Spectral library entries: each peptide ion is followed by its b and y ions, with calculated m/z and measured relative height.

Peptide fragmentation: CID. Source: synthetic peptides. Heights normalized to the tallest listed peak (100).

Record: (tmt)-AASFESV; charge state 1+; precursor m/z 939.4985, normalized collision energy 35
```text
301.207/9.0 = b1+
372.244/16.0 = b2+
459.276/23.0 = b3+
606.345/28.0 = b4+
735.387/100.0 = b5+
822.419/53.0 = b6+
```

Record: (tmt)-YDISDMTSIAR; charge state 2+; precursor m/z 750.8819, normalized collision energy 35
```text
359.240/1.0 = y3+
393.234/12.0 = b1+
446.272/2.0 = y4+
508.260/73.0 = b2+
547.320/3.0 = y5+
621.345/12.0 = b3+
678.360/96.0 = y6+
708.377/8.0 = b4+
793.387/6.0 = y7+
823.404/100.0 = b5+
880.419/18.0 = y8+
954.444/9.0 = b6+
993.503/58.0 = y9+
1055.492/6.0 = b7+
1108.530/20.0 = y10+
1142.524/9.0 = b8+
1255.608/4.0 = b9+
1326.645/11.0 = b10+
```

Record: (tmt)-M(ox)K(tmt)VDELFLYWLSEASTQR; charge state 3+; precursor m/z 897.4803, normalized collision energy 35
```text
377.206/9.5 = b1+
404.225/4.8 = y3+
474.783/19.0 = b4++
491.257/14.3 = y4+
539.270/11.9 = y9++
562.294/33.3 = y5+
595.846/14.3 = b6++
620.801/7.1 = y10++
669.381/47.6 = b7++
691.337/19.0 = y6+
725.923/92.9 = b8++
750.878/9.5 = y12++
778.369/61.9 = y7+
807.420/100.0 = y13++
833.532/11.9 = b3+
871.941/9.5 = y14++
891.453/4.8 = y8+
900.494/11.9 = b10++
948.559/7.1 = b4+
957.036/21.4 = b11++
1000.552/19.0 = b12++
1065.073/14.3 = b13++
1077.532/47.6 = y9+
1100.592/28.6 = b14++
1144.108/7.1 = b15++
1157.618/14.3 = y17++
1190.686/2.4 = b6+
1240.596/28.6 = y10+
1258.661/7.1 = b17++
1337.754/4.8 = b7+
1353.680/9.5 = y11+
1450.838/7.1 = b8+
1500.748/4.8 = y12+
1613.832/2.4 = y13+
1742.875/7.1 = y14+
```

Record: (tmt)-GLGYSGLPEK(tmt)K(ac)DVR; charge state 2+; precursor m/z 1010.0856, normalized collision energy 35
```text
287.192/2.0 = b1+
389.214/1.0 = y3+
400.276/9.0 = b2+
457.297/10.0 = b3+
559.320/3.0 = y4+
571.840/3.0 = y7++
620.361/17.0 = b4+
628.382/25.0 = y8++
656.893/2.0 = y9++
700.409/4.0 = y10++
707.393/18.0 = b5+
730.929/5.0 = b10++
764.414/32.0 = b6+
781.941/3.0 = y11++
810.451/6.0 = y12++
815.982/11.0 = b11++
866.993/7.0 = y13++
873.496/49.0 = b12++
877.498/53.0 = b7+
916.578/34.0 = y5+
923.030/16.0 = b13++
974.551/9.0 = b8+
1045.620/3.0 = y6+
1103.593/25.0 = b9+
1142.673/66.0 = y7+
1255.757/6.0 = y8+
1312.779/18.0 = y9+
1399.811/22.0 = y10+
1460.851/5.0 = b10+
1562.874/4.0 = y11+
1619.895/18.0 = y12+
1630.957/4.0 = b11+
1732.979/3.0 = y13+
1745.984/100.0 = b12+
1845.052/14.0 = b13+
```

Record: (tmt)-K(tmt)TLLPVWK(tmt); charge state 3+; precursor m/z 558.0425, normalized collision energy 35
```text
294.218/1.0 = b1++
331.215/3.0 = y3++
344.742/9.0 = b2++
376.276/9.0 = y1+
379.742/12.0 = y4++
401.284/57.0 = b3++
436.284/4.0 = y5++
457.826/75.0 = b4++
506.352/11.0 = b5++
543.350/4.0 = y7++
562.355/17.0 = y2+
648.926/3.0 = b7++
661.423/7.0 = y3+
758.476/100.0 = y4+
801.560/5.0 = b3+
871.560/7.0 = y5+
914.644/13.0 = b4+
1110.765/1.0 = b6+
```